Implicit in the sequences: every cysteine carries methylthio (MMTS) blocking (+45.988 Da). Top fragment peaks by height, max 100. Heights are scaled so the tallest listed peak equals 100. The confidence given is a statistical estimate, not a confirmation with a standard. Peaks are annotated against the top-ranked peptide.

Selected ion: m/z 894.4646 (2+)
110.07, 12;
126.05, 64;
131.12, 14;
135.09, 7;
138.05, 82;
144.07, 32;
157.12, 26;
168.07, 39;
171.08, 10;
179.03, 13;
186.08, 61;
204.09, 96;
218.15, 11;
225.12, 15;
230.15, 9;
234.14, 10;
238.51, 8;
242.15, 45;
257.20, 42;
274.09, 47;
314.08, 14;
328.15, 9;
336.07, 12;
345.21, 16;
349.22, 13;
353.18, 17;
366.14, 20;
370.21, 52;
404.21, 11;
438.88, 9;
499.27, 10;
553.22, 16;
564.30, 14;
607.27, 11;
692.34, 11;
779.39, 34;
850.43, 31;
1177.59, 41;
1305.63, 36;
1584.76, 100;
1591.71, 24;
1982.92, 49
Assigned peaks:
  218.15 y2 +KA
  564.30 y6
  779.39 y8 +SQ
  850.43 y9 +A
  1177.59 y12 +AQQ
  1305.63 y13 +Q
  242.15 b2 +IQ
  370.21 b3 +Q
  225.12 b2-NH3
  353.18 b3-NH3
Best candidate: IQQLQAQQASQSGTTKA
Match probability: 99%
PTMs: none; Theoretical neutral mass: 1786.9173 Da; Mass error: -1.5 ppm; Explained intensity: 25%; Cleavages seen: 8 of 16; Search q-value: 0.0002; Precursor neutral mass: 1786.915 Da

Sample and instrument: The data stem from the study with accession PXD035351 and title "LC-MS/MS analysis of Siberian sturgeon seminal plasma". The material is from Acipenser baerii. Protease: trypsin. Data were collected on Orbitrap Exploris 480.